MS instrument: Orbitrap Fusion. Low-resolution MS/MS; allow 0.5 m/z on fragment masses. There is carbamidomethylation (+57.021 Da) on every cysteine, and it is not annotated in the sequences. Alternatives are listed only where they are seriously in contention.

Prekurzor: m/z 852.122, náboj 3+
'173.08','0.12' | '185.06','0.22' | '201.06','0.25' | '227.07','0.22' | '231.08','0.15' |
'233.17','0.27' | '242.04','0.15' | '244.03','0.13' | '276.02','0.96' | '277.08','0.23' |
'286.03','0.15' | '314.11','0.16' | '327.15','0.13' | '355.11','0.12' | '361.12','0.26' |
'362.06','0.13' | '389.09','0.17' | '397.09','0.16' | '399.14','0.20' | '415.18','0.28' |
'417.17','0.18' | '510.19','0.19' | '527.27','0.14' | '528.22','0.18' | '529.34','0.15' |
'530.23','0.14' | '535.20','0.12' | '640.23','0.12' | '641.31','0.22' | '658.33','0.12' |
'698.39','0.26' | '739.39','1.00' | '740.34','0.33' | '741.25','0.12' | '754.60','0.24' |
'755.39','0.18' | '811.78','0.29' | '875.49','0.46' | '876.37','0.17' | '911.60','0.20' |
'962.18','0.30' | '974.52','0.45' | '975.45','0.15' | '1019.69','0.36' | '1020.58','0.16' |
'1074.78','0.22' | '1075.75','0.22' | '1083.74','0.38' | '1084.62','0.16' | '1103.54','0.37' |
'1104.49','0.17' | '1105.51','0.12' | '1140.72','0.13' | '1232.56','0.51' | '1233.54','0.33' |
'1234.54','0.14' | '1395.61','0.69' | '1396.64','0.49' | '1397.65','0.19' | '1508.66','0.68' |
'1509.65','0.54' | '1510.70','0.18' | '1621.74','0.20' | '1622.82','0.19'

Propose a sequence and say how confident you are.
AGFIQDTSLILYEEVK[+8.0142]PNLTER[+10.0083]
Confidence in the match: 0.99

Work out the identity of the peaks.
185.06: y1
314.11: y2
415.18: y3
528.22: y4
739.39: y6
875.49: y7
974.52: y8
1103.54: y9
1232.56: y10
1395.61: y11
698.39: y11 2+
1508.66: y12
1621.74: y13
811.78: y13 2+
911.60: y15 2+
962.18: y16 2+
1019.69: y17 2+
1083.74: y18 2+
276.02: b3
389.09: b4
397.09: y3-H2O
510.19: y4-H2O
361.12: a4
740.34: y6 iso1
876.37: y7 iso1
975.45: y8 iso1
1104.49: y9 iso1
1233.54: y10 iso1
1396.64: y11 iso1
1509.65: y12 iso1
1622.82: y13 iso1

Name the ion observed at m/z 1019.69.
Peak m/z 1019.69 -> y17 2+: the last 17 residues (DTSLILYEEVKPNLTER), charge 2+.